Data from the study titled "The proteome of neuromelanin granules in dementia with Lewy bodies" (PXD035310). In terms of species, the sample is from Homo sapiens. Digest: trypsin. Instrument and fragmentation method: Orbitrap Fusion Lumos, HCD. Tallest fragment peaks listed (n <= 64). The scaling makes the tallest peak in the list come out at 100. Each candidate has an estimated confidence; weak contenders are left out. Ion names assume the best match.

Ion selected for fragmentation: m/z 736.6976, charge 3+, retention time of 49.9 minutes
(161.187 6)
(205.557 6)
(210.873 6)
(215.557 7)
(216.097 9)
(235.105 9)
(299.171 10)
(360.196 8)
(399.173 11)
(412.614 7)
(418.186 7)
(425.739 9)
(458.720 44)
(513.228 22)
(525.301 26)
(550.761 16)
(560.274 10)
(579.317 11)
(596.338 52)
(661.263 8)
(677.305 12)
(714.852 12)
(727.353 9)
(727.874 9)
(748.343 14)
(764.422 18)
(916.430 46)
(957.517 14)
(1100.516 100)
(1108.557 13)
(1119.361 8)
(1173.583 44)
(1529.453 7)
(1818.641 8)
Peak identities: 677.31 [y7], 748.34 [y8], 916.43 [y10], 458.72 [y10++], 1100.52 [y12], 550.76 [y12++], 525.30 [b5], 596.34 [b6], 764.42 [b8], 1108.56 [b11], 216.10 [internal SQ], 513.23 [internal PASQE]
Possible peptides:
1. [+57.0215]-VPSALAPASQEPSPAASAEADGK	very weak
Observed mass: 2207.071 Da